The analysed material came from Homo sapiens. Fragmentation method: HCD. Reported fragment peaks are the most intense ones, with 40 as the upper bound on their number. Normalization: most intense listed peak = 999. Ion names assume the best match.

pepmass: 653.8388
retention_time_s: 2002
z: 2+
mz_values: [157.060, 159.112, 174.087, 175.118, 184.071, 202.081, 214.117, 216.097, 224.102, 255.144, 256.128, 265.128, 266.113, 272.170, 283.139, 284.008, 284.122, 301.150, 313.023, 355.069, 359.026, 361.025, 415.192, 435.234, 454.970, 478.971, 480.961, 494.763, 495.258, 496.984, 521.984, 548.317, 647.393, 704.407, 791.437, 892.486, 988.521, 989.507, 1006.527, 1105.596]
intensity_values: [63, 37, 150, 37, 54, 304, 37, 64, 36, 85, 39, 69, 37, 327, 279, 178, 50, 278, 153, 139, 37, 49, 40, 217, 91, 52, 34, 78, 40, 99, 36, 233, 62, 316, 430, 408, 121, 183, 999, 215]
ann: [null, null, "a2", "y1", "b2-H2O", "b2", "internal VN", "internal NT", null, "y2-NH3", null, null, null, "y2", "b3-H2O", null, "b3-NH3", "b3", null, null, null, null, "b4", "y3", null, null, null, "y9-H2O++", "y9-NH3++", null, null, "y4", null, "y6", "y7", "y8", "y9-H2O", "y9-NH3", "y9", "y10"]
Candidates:
#1 NSVNTSGVLYPR, probability 99%
Modifications: none
Theoretical neutral mass: 1305.6677 Da
Intensity explained: 80%
Species: Homo sapiens